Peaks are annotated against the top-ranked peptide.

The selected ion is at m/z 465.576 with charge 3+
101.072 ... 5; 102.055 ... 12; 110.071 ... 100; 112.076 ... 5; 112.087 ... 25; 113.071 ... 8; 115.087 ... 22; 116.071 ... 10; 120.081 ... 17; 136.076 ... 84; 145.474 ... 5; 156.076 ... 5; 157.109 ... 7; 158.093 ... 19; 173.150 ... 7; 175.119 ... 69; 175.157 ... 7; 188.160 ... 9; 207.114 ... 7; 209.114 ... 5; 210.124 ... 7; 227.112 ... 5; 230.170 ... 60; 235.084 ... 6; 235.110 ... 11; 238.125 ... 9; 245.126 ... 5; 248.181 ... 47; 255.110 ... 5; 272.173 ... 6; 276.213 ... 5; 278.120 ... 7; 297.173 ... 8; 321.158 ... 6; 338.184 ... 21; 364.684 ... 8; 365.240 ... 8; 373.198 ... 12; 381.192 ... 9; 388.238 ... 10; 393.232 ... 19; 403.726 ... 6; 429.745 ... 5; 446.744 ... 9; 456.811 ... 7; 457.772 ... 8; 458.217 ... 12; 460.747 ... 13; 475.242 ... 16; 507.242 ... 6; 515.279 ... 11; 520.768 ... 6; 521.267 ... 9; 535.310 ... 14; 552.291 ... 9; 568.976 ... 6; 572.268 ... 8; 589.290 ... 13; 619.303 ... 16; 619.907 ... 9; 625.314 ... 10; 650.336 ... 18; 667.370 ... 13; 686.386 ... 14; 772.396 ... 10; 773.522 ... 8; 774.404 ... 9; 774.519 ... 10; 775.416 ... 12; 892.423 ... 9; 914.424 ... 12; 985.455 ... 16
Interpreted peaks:
mz,ion
175.12,y1
338.18,y2
475.24,y3
238.13,y3++
589.29,y4
373.20,y5++
393.23,b1
535.31,b3
650.34,b4
403.73,b5++
460.75,b6++
157.11,y1-H2O
158.09,y1-NH3
321.16,y2-NH3
458.22,y3-NH3
572.27,y4-NH3
364.68,y5-NH3++
914.42,y7-NH3
985.46,y8-NH3
520.77,b7-NH3++
365.24,a1
110.07,imm(H)
112.09,imm(R-NH3)
136.08,imm(Y)
230.17,cleaved tag
Likeliest peptide: [+229.1629]-YAADRNHYR 99%
Formula: C58[13C]4H92N19[15N]O17
Matched intensity: 57%
Cleavages seen: 7 of 8
Source protein: Y-box-binding protein 1 (Ybx1, P62960)
Taxon: Mus musculus
Neutral mass: 1393.706 Da
Order not shown by the fragments: none

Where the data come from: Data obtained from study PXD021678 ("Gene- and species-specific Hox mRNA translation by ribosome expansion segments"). Organism: Mus musculus. The proteins were cleaved with trypsin. The peptide ions were fragmented by HCD; the mass spectrometer was LTQ Orbitrap Elite.